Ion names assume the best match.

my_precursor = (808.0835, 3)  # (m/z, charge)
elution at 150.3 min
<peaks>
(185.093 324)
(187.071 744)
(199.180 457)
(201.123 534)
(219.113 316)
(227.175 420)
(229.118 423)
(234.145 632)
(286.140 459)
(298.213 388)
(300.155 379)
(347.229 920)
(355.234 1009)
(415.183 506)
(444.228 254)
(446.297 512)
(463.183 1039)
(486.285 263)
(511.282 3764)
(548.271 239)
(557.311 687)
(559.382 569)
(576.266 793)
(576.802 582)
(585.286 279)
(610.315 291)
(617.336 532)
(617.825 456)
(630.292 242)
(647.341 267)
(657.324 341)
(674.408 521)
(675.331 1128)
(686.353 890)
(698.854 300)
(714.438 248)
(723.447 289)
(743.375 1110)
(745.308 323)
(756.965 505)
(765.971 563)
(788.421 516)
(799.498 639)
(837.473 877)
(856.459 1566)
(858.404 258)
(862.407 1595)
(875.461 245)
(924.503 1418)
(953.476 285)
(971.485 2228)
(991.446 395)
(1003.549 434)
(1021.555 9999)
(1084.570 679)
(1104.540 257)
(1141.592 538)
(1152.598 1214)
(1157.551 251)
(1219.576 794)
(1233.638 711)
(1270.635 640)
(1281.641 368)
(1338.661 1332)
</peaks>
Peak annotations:
234.145: y2+ +SK
347.229: y3+ +L
446.297: y4+ +V
559.382: y5+ +L
674.408: y6+ +D
837.473: y7+ +Y
924.503: y8+ +S
1021.555: y9+ +P
511.282: y9++
1152.598: y10+ +M
576.802: y10++
1281.641: y11+ +E
1338.661: y12+ +G
227.175: b2+ +IL
355.234: b3+ +Q
557.311: b5+ +MA
686.353: b6+ +E
743.375: b7+ +G
856.459: b8+ +I
971.485: b9+ +D
1084.570: b10+ +I
1141.592: b11+ +G
1270.635: b12+ +E
1003.549: y9-H2O+
953.476: b9-H2O+
199.180: a2+
185.093: internal PS
187.071: internal EG
201.123: internal LS
229.118: internal ID
286.140: internal GID
300.155: internal EGI
415.183: internal EGID
444.228: internal LQMA
463.183: internal PSYD
576.266: internal PSYDL
675.331: internal PSYDLV
Suggested sequence: ILQMAEGIDIGEMPSYDLVLSK (prob. 0.99)
Mods: none
Precursor mass error: +4.8 ppm
Cleavages seen: 18 of 21
From protein: NF-kappa-B-repressing factor (NKRF, O15226)
Neutral mass: 2421.229 Da
Residues the ladder does not order: M4-A5, S21-K22

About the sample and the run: The sample material stems from Homo sapiens. The protease here was trypsin. Fragmentation technique: HCD.